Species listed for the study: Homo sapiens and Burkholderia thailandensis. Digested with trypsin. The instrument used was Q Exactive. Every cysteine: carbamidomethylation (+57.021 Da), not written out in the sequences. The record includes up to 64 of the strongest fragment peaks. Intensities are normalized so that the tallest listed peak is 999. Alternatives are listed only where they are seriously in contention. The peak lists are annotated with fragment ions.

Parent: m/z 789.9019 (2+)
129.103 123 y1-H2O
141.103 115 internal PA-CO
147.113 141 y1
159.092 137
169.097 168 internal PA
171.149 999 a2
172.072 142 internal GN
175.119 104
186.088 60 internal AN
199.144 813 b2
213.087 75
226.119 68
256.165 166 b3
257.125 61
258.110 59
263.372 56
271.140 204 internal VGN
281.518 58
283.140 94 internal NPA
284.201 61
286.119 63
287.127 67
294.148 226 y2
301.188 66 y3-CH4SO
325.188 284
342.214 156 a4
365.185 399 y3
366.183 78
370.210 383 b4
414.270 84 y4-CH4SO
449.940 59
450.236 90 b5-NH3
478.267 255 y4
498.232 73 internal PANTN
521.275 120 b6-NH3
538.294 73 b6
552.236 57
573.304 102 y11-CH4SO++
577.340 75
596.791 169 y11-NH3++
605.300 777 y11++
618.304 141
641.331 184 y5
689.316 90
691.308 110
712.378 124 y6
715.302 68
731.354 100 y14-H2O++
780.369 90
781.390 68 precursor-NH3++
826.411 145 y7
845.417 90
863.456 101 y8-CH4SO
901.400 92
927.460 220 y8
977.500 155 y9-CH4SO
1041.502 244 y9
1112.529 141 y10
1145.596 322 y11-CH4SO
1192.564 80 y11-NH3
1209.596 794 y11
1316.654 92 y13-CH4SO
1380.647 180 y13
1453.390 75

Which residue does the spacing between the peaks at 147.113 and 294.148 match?
They sit 147.035 apart, and that matches methionine (M) with oxidation (residue mass 147.035).

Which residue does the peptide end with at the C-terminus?
Lysine (K).

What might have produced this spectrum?
VVGNPANTNAYIAM[Oxidation]K
ID confidence: 0.99

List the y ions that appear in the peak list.
y1, y2, y3, y4, y5, y6, y7, y8, y9, y10, y11 and y13.

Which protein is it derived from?
Malate dehydrogenase 1 (mdh1, Q2T7J2, Burkholderia thailandensis), residues 129 to 143.

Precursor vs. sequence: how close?
The calculated value is m/z 789.9009, and the resulting error is +1.3 ppm.